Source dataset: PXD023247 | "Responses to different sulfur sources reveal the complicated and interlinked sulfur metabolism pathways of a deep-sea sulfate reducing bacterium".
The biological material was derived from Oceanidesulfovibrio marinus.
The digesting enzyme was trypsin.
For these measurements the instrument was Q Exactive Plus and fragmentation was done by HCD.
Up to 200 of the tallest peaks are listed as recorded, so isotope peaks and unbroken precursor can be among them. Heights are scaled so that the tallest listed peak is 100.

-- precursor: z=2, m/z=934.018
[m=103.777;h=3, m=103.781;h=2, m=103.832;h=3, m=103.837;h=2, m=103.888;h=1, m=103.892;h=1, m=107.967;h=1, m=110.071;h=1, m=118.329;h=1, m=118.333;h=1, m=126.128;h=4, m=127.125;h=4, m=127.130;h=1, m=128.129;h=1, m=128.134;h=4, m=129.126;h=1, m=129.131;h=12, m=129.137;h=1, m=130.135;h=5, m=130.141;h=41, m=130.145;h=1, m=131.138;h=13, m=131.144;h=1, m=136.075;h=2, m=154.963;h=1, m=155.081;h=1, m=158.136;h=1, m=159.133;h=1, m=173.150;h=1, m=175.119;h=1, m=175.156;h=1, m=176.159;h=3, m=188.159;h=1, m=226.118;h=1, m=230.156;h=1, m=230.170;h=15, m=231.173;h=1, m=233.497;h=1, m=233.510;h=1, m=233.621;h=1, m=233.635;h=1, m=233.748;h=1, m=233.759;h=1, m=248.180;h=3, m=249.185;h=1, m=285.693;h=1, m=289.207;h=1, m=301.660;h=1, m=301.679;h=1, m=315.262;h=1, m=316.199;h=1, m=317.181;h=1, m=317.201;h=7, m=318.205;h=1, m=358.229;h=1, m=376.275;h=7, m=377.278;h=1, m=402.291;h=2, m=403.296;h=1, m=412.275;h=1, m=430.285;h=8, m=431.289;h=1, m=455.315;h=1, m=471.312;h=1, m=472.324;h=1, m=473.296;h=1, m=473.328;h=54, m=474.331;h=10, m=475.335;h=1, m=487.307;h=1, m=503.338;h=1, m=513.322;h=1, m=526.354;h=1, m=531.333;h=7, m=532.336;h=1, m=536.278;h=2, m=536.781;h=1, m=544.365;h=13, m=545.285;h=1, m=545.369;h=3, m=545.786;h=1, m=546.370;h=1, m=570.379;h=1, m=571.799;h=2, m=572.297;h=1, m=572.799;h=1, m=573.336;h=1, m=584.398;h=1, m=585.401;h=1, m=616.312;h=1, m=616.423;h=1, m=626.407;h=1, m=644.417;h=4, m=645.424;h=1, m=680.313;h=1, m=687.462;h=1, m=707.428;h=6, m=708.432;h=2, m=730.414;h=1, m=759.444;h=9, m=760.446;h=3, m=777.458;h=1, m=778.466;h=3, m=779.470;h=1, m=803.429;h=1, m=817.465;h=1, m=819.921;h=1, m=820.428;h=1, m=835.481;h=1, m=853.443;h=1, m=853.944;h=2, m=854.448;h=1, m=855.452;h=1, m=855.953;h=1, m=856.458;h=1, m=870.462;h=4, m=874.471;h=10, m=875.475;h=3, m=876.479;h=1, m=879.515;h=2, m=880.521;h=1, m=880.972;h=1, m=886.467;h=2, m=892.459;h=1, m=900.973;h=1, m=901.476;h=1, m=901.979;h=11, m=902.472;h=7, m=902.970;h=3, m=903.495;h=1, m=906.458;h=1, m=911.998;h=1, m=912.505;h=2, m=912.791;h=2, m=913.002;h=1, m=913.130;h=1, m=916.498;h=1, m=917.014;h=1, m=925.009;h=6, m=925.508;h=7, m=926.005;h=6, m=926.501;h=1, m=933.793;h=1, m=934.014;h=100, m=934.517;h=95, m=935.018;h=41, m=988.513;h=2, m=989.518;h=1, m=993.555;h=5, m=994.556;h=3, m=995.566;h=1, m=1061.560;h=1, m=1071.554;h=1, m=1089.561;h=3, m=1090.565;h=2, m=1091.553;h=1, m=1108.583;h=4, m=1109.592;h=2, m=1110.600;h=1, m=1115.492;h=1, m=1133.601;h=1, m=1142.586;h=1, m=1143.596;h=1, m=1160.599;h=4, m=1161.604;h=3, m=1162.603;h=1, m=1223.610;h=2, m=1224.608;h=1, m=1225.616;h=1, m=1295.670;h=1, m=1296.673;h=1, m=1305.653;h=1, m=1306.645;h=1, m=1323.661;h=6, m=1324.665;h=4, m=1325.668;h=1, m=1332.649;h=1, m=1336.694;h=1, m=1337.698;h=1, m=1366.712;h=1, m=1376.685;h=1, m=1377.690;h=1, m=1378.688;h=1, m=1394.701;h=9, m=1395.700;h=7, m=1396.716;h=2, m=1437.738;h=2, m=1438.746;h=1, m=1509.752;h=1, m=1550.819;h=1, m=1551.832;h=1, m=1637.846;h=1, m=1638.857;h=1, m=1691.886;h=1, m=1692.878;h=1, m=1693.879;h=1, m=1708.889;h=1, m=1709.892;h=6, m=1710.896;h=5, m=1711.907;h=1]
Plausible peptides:
1) [TMT6plex]-SITLDDNTAYAPK[TMT6plex] (prob. 99%)
Elemental formula: C77[13C]8H137N17[15N]2O27
Backbone bonds with an ion: 12 of 12
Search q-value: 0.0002
Order not fixed by the main ion series: none
Labelled peaks: 126.128 (tag reporter), 127.125 (tag reporter), 127.130 (tag reporter), 128.129 (tag reporter), 128.134 (tag reporter), 129.126 (tag reporter), 129.131 (tag reporter), 129.137 (tag reporter), 130.135 (tag reporter), 130.141 (tag reporter), 130.145 (tag reporter), 131.138 (tag reporter), 131.144 (tag reporter), 136.075 (imm Y), 230.170 (intact tag), 231.173 (intact tag M+1), 289.207 (a1), 317.201 (b1), 318.205 (b1 M+1), 376.275 (y1), 377.278 (y1 M+1), 402.291 (a2), 403.296 (a2 M+1), 412.275 (b2-18), 430.285 (b2), 431.289 (b2 M+1), 455.315 (y2-18), 473.328 (y2), 474.331 (y2 M+1), 475.335 (y2 M+2), 503.338 (a3), 513.322 (b3-18), 526.354 (y3-18), 531.333 (b3), 532.336 (b3 M+1), 544.365 (y3), 545.369 (y3 M+1), 546.370 (y3 M+2), 616.423 (a4), 626.407 (b4-18), 644.417 (b4), 645.424 (b4 M+1), 707.428 (y4), 708.432 (y4 M+1), 759.444 (b5), 760.446 (b5 M+1), 778.466 (y5), 779.470 (y5 M+1), 874.471 (b6), 875.475 (b6 M+1), 876.479 (b6 M+2), 879.515 (y6), 880.521 (y6 M+1), 925.009 (precursor-18^2+), 925.508 (precursor-17^2+), 926.005 (precursor-17^2+ M+1), 926.501 (precursor-17^2+ M+2), 934.014 (precursor^2+), 934.517 (precursor^2+ M+1), 935.018 (precursor^2+ M+2), 988.513 (b7), 989.518 (b7 M+1), 993.555 (y7), 994.556 (y7 M+1), 995.566 (y7 M+2), 1061.560 (a8), 1071.554 (b8-18), 1089.561 (b8), 1090.565 (b8 M+1), 1091.553 (y8-17), 1108.583 (y8), 1109.592 (y8 M+1), 1110.600 (y8 M+2), 1142.586 (b9-18), 1143.596 (b9-18 M+1), 1160.599 (b9), 1161.604 (b9 M+1), 1162.603 (b9 M+2), 1223.610 (y9), 1224.608 (y9 M+1), 1225.616 (y9 M+2), 1295.670 (a10), 1296.673 (a10 M+1), 1305.653 (b10-18), 1306.645 (b10-17), 1323.661 (b10), 1324.665 (b10 M+1), 1325.668 (b10 M+2), 1336.694 (y10), 1337.698 (y10 M+1), 1366.712 (a11), 1376.685 (b11-18), 1377.690 (b11-18 M+1), 1378.688 (b11-18 M+2), 1394.701 (b11), 1395.700 (b11 M+1), 1437.738 (y11), 1438.746 (y11 M+1), 1550.819 (y12), 1551.832 (y12 M+1)